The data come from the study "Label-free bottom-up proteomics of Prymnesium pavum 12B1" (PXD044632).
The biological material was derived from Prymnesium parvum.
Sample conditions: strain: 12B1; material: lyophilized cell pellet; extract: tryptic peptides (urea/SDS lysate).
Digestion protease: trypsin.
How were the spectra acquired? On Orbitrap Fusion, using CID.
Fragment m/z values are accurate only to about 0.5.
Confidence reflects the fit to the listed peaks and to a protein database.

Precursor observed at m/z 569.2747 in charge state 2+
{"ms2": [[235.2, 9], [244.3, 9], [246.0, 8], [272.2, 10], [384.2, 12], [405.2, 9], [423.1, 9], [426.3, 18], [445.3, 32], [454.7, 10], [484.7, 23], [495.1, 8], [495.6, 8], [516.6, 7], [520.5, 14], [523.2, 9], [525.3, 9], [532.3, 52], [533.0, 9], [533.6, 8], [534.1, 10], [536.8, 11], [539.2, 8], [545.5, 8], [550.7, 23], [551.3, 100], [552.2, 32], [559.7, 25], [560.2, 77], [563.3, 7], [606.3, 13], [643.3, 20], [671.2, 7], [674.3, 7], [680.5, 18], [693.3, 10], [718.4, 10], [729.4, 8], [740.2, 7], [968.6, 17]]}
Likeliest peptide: SSSASSVSGAAAR (confidence 90%)
Formula: C43H76N16O20 | Precursor mass error: -6.4 ppm | Explained intensity: 28% | Backbone bonds with an ion: 3 of 12 | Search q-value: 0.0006 | Taxon: Prymnesium parvum
Peak labels:
445.3,y5
532.3,y6
560.2,precursor-H2O^2
606.3,b7
693.3,b8
718.4,y8